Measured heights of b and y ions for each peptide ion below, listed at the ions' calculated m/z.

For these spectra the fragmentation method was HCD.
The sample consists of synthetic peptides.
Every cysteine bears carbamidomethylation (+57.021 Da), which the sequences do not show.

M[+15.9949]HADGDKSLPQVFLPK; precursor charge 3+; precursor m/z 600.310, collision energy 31
> m/z 147.11; y 11; assignment y1+
> m/z 244.17; y 74; assignment y2+
> m/z 285.10; y 33; assignment b2+
> m/z 356.14; y 14; assignment b3+
> m/z 357.25; y 10; assignment y3+
> m/z 414.75; y 77; assignment y7++
> m/z 429.67; y 18; assignment b8++
> m/z 471.17; y 9; assignment b4+
> m/z 471.29; y 2; assignment y8++
> m/z 486.22; y 17; assignment b9++
> m/z 504.32; y 11; assignment y4+
> m/z 528.19; y 1; assignment b5+
> m/z 534.74; y 2; assignment b10++
> m/z 578.86; y 2; assignment y10++
> m/z 598.77; y 10; assignment b11++
> m/z 603.39; y 13; assignment y5+
> m/z 643.21; y 24; assignment b6+
> m/z 648.31; y 18; assignment b12++
> m/z 664.88; y 5; assignment y12++
> m/z 721.84; y 15; assignment b13++
> m/z 731.45; y 9; assignment y6+
> m/z 757.91; y 30; assignment y14++
> m/z 771.31; y 12; assignment b7+
> m/z 778.38; y 9; assignment b14++
> m/z 826.44; y 8; assignment y15++
> m/z 828.50; y 100; assignment y7+
> m/z 858.34; y 2; assignment b8+
> m/z 941.58; y 6; assignment y8+
> m/z 971.43; y 13; assignment b9+
> m/z 1028.61; y 10; assignment y9+

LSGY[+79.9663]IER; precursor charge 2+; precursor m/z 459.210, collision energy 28
> m/z 175.12; y 6; assignment y1+
> m/z 201.12; y 11; assignment b2+
> m/z 304.16; y 4; assignment y2+
> m/z 359.15; y 5; assignment y5++
> m/z 402.67; y 14; assignment y6++
> m/z 417.25; y 6; assignment y3+
> m/z 501.17; y 2; assignment b4+
> m/z 660.28; y 7; assignment y4+
> m/z 717.30; y 60; assignment y5+
> m/z 804.33; y 100; assignment y6+

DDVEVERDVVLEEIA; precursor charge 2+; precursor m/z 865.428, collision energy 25
> m/z 203.14; y 31; assignment y2+
> m/z 231.06; y 3; assignment b2+
> m/z 330.13; y 8; assignment b3+
> m/z 332.18; y 12; assignment y3+
> m/z 459.17; y 11; assignment b4+
> m/z 461.22; y 9; assignment y4+
> m/z 479.71; y 1; assignment b8++
> m/z 529.24; y 14; assignment b9++
> m/z 558.24; y 6; assignment b5+
> m/z 574.31; y 9; assignment y5+
> m/z 578.78; y 44; assignment b10++
> m/z 635.32; y 46; assignment b11++
> m/z 673.38; y 2; assignment y6+
> m/z 687.28; y 2; assignment b6+
> m/z 699.84; y 62; assignment b12++
> m/z 764.36; y 31; assignment b13++
> m/z 820.90; y 2; assignment b14++
> m/z 843.38; y 3; assignment b7+
> m/z 958.41; y 5; assignment b8+
> m/z 1043.57; y 1; assignment y9+
> m/z 1057.48; y 39; assignment b9+
> m/z 1156.55; y 100; assignment b10+
> m/z 1172.62; y 2; assignment y10+
> m/z 1269.63; y 47; assignment b11+
> m/z 1271.68; y 2; assignment y11+
> m/z 1398.67; y 26; assignment b12+
> m/z 1527.72; y 44; assignment b13+

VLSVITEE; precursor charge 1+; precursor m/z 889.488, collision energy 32
> m/z 148.06; y 3; assignment y1+
> m/z 213.16; y 61; assignment b2+
> m/z 277.10; y 13; assignment y2+
> m/z 300.19; y 100; assignment b3+
> m/z 378.15; y 24; assignment y3+
> m/z 399.26; y 48; assignment b4+
> m/z 491.23; y 13; assignment y4+
> m/z 512.34; y 8; assignment b5+
> m/z 613.39; y 6; assignment b6+